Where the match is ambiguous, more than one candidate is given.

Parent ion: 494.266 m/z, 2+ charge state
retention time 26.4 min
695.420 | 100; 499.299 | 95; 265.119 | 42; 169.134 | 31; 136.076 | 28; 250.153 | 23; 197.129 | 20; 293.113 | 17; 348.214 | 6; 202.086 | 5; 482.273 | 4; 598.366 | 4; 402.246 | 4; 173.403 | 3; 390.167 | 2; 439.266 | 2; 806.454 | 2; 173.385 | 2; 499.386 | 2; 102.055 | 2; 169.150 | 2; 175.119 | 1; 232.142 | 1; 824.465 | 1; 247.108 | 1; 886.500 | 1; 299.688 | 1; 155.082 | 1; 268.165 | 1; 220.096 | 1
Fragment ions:
- 102.055: immonium E
- 136.076: immonium Y
- 155.082: PG internal
- 169.134: PV-CO internal
- 175.119: y(1)+
- 197.129: PV internal
- 232.142: y(2)+
- 250.153: y(5)++
- 265.119: a(2)+
- 268.165: PGI internal
- 293.113: b(2)+
- 299.688: y(6)++
- 348.214: y(7)++
- 390.167: b(3)+
- 402.246: y(4)+
- 482.273: y(5)-NH3+
- 499.299: y(5)+
- 598.366: y(6)+
- 695.420: y(7)+
- 806.454: y(8)-H2O+
- 824.465: y(8)+
Best candidate: YEPVPGIGR [near certain]
Modifications: none; Elemental formula: C45H70N12O13; Calculated monoisotopic mass: 986.5185 Da; Share of listed intensity explained: 96%; From protein: Kynureninase (kynU, A0A0D8FX77); Taxon: Ferrimicrobium acidiphilum

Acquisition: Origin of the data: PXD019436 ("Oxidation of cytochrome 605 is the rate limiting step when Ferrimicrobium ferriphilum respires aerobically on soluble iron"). Species of origin: Ferrimicrobium acidiphilum DSM 19497. Sample details: run type: fraction series; strain: DSM 19497; material: cells; fraction: basic reverse phase fraction 06. The protein sample was treated with trypsin for digestion. Fragment spectra were generated by HCD and measured on Orbitrap Fusion.